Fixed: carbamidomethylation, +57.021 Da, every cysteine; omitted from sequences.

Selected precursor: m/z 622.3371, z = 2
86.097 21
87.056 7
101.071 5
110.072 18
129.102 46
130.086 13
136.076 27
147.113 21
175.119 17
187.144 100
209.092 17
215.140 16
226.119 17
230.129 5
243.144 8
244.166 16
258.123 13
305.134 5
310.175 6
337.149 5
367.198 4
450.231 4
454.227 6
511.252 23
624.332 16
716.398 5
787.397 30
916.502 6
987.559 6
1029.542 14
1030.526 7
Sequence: TINKYLGSGYK
Match confidence: very high, 99%
Theoretical neutral mass: 1242.6608 Da
Mass error: -1.0 ppm
Intensity explained: 73%
Backbone bonds with an ion: 8 of 10
Stretches of unproven order: T1-I2, N3-K4
Labelled peaks: 86.097 (L/I immonium) | 87.056 (N immonium) | 129.102 (y1-H2O+) | 130.086 (y1-NH3+) | 136.076 (Y immonium) | 147.113 (y1+) | 187.144 (a2+) | 215.140 (b2+) | 243.144 (int(NK)) | 310.175 (y2+) | 367.198 (y3+) | 454.227 (y4+) | 511.252 (y5+) | 624.332 (y6+) | 716.398 (b6-NH3+) | 787.397 (y7+) | 916.502 (b9-H2O+) | 1029.542 (y9+)

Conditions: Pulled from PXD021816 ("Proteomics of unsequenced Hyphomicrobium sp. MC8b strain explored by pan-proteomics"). The sample analysed here came from Hyphomicrobium sp. MC8b. Conditions of this sample: strain: MC8b; material: cells; medium: mineral minimal medium; time: exponential phase; genome: PRJEB40967. The digesting enzyme was trypsin. The instrument was Q Exactive HF.